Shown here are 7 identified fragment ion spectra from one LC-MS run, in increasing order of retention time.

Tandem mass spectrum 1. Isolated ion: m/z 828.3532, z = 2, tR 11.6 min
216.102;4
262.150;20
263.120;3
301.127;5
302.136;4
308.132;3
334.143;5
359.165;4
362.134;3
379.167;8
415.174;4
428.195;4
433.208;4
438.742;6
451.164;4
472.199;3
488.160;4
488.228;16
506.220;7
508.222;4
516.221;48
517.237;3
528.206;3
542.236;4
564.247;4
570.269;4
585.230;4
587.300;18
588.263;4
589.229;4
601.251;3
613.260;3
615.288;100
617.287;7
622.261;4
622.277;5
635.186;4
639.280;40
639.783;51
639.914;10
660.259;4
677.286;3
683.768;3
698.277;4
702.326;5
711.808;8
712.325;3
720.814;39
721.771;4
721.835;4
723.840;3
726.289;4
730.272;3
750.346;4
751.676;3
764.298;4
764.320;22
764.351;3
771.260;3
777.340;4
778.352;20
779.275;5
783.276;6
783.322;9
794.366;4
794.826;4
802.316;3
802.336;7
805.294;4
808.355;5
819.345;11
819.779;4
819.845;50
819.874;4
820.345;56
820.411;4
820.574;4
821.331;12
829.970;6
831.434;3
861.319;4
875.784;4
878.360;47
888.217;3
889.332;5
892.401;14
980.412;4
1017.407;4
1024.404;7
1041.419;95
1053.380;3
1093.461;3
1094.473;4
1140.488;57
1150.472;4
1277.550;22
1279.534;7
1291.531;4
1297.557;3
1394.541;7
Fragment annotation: 262.150 = y2 +SR | 506.220 = y4 +ED | 677.286 = y6 +NG | 764.320 = y7 +S | 878.360 = y8 +N | 1041.419 = y9 +Y | 1140.488 = y10 +V | 1277.550 = y11 +H | 639.280 = y11^2+ | 720.814 = y12^2+ +Y | 216.102 = b2 +TN | 379.167 = b3 +Y | 516.221 = b4 +H | 615.288 = b5 +V | 778.352 = b6 +Y | 892.401 = b7 +N | 1093.461 = b9 +SN | 1150.472 = b10 +G | 1279.534 = b11 +E | 1394.541 = b12 +D | 359.165 = y3-H2O | 660.259 = y6-NH3 | 861.319 = y8-NH3 | 1024.404 = y9-NH3 | 711.808 = y12-H2O^2+ | 362.134 = b3-NH3 | 488.228 = a4 | 819.345 = p-H2O^2+ | 819.845 = p-NH3^2+ | 301.127 = internal YH | 415.174 = internal NYH | 639.783 = y11^2+ isotope | 820.345 = p-NH3^2+ isotope | 1094.473 = b9 isotope
Putative peptide: TNYHVYNSNGEDSR - 0.99
PTMs: none; Mass error: -3.2 ppm; Cleavages seen: 11 of 13; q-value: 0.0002; Order not shown by the fragments: T1-N2, S13-R14

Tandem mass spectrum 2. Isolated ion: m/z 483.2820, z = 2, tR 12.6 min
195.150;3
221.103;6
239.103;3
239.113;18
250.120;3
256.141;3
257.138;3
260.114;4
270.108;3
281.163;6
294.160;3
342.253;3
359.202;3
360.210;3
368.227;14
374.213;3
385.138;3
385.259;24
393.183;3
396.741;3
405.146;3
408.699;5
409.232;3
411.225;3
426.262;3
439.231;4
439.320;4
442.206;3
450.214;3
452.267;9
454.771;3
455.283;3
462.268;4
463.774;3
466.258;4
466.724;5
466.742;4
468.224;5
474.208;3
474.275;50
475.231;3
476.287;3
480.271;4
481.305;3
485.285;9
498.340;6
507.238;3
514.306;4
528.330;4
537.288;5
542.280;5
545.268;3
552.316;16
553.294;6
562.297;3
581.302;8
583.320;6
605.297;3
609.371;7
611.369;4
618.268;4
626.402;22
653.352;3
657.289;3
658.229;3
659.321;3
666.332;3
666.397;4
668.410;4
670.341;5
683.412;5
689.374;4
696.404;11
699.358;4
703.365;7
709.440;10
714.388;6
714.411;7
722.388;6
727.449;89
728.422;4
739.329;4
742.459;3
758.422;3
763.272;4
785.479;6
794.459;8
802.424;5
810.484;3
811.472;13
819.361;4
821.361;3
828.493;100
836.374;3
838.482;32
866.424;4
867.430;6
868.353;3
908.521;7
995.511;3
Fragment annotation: 385.259 = y3 +PLR | 498.340 = y4 +L | 626.402 = y5 +Q | 727.449 = y6 +T | 828.493 = y7 +T | 239.113 = b2 +HT | 468.224 = b4 +TQ | 581.302 = b5 +L | 368.227 = y3-NH3 | 481.305 = y4-NH3 | 609.371 = y5-NH3 | 709.440 = y6-H2O | 810.484 = y7-H2O | 811.472 = y7-NH3 | 221.103 = b2-H2O | 450.214 = b4-H2O | 474.275 = p-H2O^2+
Putative peptide: HTTQLPLR - 0.99
PTMs: none; Mass error: +4.2 ppm; Cleavages seen: 5 of 7; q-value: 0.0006; Order not shown by the fragments: P6-R8

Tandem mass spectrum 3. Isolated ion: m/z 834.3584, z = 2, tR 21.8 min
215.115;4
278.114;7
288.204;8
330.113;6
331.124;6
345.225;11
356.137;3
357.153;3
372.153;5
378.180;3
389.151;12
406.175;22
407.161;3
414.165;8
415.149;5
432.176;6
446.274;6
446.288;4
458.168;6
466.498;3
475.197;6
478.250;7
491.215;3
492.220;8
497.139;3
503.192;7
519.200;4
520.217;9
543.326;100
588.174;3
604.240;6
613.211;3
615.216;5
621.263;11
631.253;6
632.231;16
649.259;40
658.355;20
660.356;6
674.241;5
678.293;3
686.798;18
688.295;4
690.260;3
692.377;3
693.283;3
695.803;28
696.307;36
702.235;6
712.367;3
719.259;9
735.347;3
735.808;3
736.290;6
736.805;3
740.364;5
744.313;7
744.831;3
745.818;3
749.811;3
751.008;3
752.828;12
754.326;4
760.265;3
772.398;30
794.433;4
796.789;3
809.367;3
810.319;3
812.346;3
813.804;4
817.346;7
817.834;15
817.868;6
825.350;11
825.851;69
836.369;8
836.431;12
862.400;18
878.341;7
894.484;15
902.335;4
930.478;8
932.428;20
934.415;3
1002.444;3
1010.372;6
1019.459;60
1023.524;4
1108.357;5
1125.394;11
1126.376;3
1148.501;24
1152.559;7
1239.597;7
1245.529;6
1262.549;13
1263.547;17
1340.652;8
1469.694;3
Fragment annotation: 288.204 = y2 +LR | 345.225 = y3 +G | 446.274 = y4 +T | 543.326 = y5 +P | 658.355 = y6 +D | 772.398 = y7 +N | 932.428 = y8 +C[Carbamidomethyl] | 1019.459 = y9 +S | 1148.501 = y10 +E | 1262.549 = y11 +N | 695.803 = y12^2+ +Q | 752.828 = y13^2+ +N | 278.114 = b2 +YN | 406.175 = b3 +Q | 520.217 = b4 +N | 649.259 = b5 +E | 736.290 = b6 +S | 1010.372 = b8 +C[Carbamidomethyl]N | 1125.394 = b9 +D | 1245.529 = y11-NH3 | 686.798 = y12-H2O^2+ | 744.313 = y13-NH3^2+ | 389.151 = b3-NH3 | 503.192 = b4-NH3 | 631.253 = b5-H2O | 632.231 = b5-NH3 | 719.259 = b6-NH3 | 1108.357 = b9-NH3 | 378.180 = a3 | 492.220 = a4 | 621.263 = a5 | 825.350 = p-H2O^2+ | 825.851 = p-NH3^2+ | 331.124 = internal NES | 357.153 = internal NQN | 372.153 = internal QNE | 696.307 = y12^2+ isotope | 1263.547 = y11 isotope
Putative peptide: YNQNESC[Carbamidomethyl]NDPTGLR - 0.99
PTMs: carbamidomethylation on C7; Mass error: +1.0 ppm; Cleavages seen: 12 of 13; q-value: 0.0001; Order not shown by the fragments: L13-R14

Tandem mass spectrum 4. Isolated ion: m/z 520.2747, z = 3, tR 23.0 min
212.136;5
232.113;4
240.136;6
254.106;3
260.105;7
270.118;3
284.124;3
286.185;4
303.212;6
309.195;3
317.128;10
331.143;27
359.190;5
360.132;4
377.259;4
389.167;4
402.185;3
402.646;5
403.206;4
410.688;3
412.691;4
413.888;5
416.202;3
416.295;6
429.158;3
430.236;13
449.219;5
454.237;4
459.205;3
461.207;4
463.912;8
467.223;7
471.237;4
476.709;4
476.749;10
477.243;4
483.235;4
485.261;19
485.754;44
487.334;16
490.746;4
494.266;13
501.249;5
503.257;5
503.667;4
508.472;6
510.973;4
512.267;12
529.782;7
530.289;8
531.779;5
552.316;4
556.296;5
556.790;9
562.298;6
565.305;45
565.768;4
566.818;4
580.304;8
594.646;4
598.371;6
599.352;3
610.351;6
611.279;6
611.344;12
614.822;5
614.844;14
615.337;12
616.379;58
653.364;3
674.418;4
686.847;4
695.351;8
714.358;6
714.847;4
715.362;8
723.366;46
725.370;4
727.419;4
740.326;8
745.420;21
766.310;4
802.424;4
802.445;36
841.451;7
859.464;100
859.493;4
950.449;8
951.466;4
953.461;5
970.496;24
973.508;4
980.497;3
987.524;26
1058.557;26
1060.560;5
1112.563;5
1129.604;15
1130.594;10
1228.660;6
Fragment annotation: 303.212 = y2 +KR | 416.295 = y3 +I | 487.334 = y4 +A | 616.379 = y5 +E | 745.420 = y6 +E | 802.445 = y7 +G | 859.464 = y8 +G | 430.236 = y8^2+ | 987.524 = y9 +Q | 494.266 = y9^2+ | 1058.557 = y10 +A | 529.782 = y10^2+ | 1129.604 = y11 +A | 565.305 = y11^2+ | 1228.660 = y12 +V | 614.844 = y12^2+ | 723.366 = y14^2+ +GC[Carbamidomethyl] | 331.143 = b3 +LGC[Carbamidomethyl] | 501.249 = b5 +VA | 286.185 = y2-NH3 | 598.371 = y5-H2O | 599.352 = y5-NH3 | 727.419 = y6-H2O | 841.451 = y8-H2O | 970.496 = y9-NH3 | 485.261 = y9-H2O^2+ | 485.754 = y9-NH3^2+ | 1112.563 = y11-NH3 | 556.296 = y11-H2O^2+ | 556.790 = y11-NH3^2+ | 714.358 = y14-H2O^2+ | 714.847 = y14-NH3^2+ | 483.235 = b5-H2O | 740.326 = b8-NH3 | 232.113 = internal C[Carbamidomethyl]V-CO | 260.105 = internal C[Carbamidomethyl]V | 317.128 = internal GC[Carbamidomethyl]V
Putative peptide: LGC[Carbamidomethyl]VAAQGGEEAIKR - 0.99
PTMs: carbamidomethylation on C3; Mass error: +5.7 ppm; Cleavages seen: 12 of 14; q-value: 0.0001; Order not shown by the fragments: G2-C3, K14-R15

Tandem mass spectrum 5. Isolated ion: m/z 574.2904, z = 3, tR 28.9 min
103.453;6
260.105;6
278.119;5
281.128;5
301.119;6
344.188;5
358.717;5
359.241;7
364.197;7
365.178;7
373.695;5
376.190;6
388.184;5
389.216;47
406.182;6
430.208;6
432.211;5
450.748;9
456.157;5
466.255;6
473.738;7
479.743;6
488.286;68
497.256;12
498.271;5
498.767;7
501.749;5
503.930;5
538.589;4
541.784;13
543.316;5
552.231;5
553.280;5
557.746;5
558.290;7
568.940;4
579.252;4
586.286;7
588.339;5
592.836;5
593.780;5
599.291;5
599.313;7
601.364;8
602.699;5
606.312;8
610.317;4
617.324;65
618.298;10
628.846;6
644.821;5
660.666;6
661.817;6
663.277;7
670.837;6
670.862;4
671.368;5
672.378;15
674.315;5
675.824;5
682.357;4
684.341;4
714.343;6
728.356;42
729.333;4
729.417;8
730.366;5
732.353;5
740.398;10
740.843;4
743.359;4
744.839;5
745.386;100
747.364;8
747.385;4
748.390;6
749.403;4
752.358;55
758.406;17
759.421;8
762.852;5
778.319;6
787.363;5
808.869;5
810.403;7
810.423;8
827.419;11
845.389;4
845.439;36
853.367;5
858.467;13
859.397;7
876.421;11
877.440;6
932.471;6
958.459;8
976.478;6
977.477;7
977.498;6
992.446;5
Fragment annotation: 389.216 = y3 +VDR | 488.286 = y4 +V | 617.324 = y5 +E | 745.386 = y6 +Q | 876.421 = y7 +M | 675.824 = y13^2+ | 543.316 = b5 | 671.368 = b7 +GA | 758.406 = b8 +S | 845.439 = b9 +S | 976.478 = b10 +M | 599.313 = y5-H2O | 728.356 = y6-NH3 | 364.197 = y6-H2O^2+ | 859.397 = y7-NH3 | 430.208 = y7-NH3^2+ | 740.398 = b8-H2O | 827.419 = b9-H2O | 958.459 = b10-H2O | 479.743 = b10-H2O^2+ | 260.105 = internal MQ
Putative peptide: IKEATGASSMQEVVDR - 0.99
PTMs: none; Mass error: +1.9 ppm; Cleavages seen: 9 of 15; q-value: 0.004; Protein: ODAD1 central coiled coil region domain-containing protein (BJG266_LOCUS43786, A0A815U5K1); Order not shown by the fragments: I1-E3, A4-T5, G6-A7, V14-R16

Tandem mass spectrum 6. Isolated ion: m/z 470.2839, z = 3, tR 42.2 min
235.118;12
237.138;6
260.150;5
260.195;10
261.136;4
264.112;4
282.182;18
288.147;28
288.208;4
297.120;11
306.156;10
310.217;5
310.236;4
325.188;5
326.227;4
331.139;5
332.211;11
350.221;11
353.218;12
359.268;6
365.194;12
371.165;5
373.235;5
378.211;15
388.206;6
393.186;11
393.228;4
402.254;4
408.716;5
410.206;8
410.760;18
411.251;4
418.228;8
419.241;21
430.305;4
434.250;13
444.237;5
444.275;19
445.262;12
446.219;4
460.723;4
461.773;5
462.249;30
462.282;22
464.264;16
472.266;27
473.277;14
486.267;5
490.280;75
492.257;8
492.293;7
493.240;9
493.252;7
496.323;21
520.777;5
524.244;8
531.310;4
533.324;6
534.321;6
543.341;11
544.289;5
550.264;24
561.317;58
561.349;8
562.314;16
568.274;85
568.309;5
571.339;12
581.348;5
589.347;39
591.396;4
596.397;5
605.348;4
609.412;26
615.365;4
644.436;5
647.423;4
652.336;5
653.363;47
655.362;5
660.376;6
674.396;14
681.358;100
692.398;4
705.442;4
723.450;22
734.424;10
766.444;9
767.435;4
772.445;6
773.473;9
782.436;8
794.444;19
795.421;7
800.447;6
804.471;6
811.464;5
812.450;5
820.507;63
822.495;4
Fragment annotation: 260.195 = y2 +IK | 359.268 = y3 +V | 496.323 = y4 +H | 609.412 = y5 +I | 723.450 = y6 +N | 820.507 = y7 +P | 410.760 = y7^2+ | 235.118 = b2 +HP | 306.156 = b3 +A | 419.241 = b4 +I | 490.280 = b5 +A | 589.347 = b6 +V | 800.447 = b8 +PN | 288.147 = b3-H2O | 472.266 = b5-H2O | 571.339 = b6-H2O | 782.436 = b8-H2O | 462.282 = a5 | 561.349 = a6 | 772.445 = a8 | 282.182 = internal PAI | 325.188 = internal PNI | 350.221 = internal IHV | 353.218 = internal PAIA | 365.194 = internal NIH | 462.249 = internal PNIH | 464.264 = internal NIHV | 561.317 = internal PNIHV | 674.396 = internal PNIHVI
Putative peptide: HPAIAVPNIHVIK - 0.99
PTMs: none; Mass error: -3.7 ppm; Cleavages seen: 10 of 12; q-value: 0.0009; Order not shown by the fragments: H1-P2, I12-K13

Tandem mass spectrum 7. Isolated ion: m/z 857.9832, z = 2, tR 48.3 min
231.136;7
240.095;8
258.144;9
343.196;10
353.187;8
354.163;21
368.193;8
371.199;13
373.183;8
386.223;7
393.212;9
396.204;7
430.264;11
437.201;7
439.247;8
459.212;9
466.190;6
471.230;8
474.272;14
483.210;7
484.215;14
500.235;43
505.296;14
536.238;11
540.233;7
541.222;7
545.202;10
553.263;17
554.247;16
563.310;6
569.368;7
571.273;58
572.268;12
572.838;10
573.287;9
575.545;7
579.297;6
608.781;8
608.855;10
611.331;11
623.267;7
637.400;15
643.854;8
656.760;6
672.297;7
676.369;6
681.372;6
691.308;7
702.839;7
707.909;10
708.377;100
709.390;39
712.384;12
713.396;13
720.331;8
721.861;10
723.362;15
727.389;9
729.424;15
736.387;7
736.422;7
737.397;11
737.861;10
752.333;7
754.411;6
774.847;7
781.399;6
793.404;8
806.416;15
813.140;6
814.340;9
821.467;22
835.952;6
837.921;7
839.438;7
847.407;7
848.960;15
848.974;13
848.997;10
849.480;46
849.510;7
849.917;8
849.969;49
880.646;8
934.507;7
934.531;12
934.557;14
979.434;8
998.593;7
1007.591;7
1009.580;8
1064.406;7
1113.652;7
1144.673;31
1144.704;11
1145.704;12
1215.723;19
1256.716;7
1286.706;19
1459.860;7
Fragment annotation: 474.272 = y4 | 611.331 = y5 +H | 708.377 = y6 +P | 821.467 = y7 +I | 934.557 = y8 +I | 1144.673 = y10 +PI | 572.838 = y10^2+ | 1215.723 = y11 +A | 729.424 = y13^2+ +LE | 371.199 = b3 +QEL | 500.235 = b4 +E | 571.273 = b5 +A | 781.399 = b7 +PI | 1007.591 = b9 +II | 258.144 = y2-NH3 | 240.095 = b2-H2O | 353.187 = b3-H2O | 354.163 = b3-NH3 | 483.210 = b4-NH3 | 553.263 = b5-H2O | 554.247 = b5-NH3 | 712.384 = b13-NH3^2+ | 343.196 = a3 | 848.974 = p-H2O^2+ | 849.480 = p-NH3^2+
Putative peptide: QELEAPIIIPHAQQK - 0.99
PTMs: none; Mass error: +6.1 ppm; Cleavages seen: 9 of 14; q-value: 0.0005; Order not shown by the fragments: Q1-E2, P6-I7, A12-K15

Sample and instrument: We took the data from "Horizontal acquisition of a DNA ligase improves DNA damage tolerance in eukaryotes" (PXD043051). The sample was obtained from Adineta vaga. Proteolysis: trypsin. Acquisition was done on timsTOF Pro.